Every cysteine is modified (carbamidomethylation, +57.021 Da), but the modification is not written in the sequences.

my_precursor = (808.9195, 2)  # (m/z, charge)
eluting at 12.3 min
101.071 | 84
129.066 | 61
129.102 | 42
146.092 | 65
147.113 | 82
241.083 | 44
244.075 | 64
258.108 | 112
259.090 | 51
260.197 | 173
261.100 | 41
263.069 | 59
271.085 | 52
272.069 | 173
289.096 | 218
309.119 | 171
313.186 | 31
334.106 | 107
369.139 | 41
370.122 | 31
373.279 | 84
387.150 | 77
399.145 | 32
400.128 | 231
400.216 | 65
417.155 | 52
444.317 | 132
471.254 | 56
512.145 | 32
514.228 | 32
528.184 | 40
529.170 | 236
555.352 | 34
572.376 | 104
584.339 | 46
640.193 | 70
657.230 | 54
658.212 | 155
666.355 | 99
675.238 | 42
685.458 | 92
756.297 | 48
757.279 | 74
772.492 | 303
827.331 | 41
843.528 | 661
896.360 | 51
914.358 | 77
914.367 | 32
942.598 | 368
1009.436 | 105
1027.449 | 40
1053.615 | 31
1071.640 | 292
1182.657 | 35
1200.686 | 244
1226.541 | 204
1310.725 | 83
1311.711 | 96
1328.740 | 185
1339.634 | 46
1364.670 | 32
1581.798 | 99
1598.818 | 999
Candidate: QCQEEVASLQAILK (very high, 99%)
Elemental formula: C68H117N19O24S | Calculated mass: 1615.8240 Da | Mass error: +0.3 ppm | Intensity explained: 69% | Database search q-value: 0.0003
Ion assignments: y8 at 843.528; y9 at 942.598; y7 at 772.492; y10 at 1071.640; y11 at 1200.686; b4-NH3 at 529.170; b3-NH3 at 400.128; b2 at 289.096; b11-H2O at 1226.541; y12 at 1328.740; y2 at 260.197; b2-NH3 at 272.069; b5-NH3 at 658.212; y4 at 444.317; internal QE at 258.108; y5 at 572.376; y12-NH3 at 1311.711; y6 at 685.458; y3 at 373.279; a1 at 101.071; y12-H2O at 1310.725; y1 at 147.113; internal QEE at 387.150; b6-NH3 at 757.279; internal ASLQ at 400.216; b5-H2O at 657.230; b2-H2O at 271.085; b3 at 417.155; internal EE at 259.090; b6-H2O at 756.297; b12-H2O at 1339.634; internal EE-H2O at 241.083; b5 at 675.238; y1-H2O at 129.102; b7-H2O at 827.331; internal QEE-H2O at 369.139; a2 at 261.100; b4-H2O at 528.184; b9-H2O at 1027.449; y5-NH3 at 555.352; b8-H2O at 914.367; b3-H2O at 399.145; internal LQA at 313.186

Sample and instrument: Protein cleavage by trypsin. Instrument used: Orbitrap Fusion Lumos.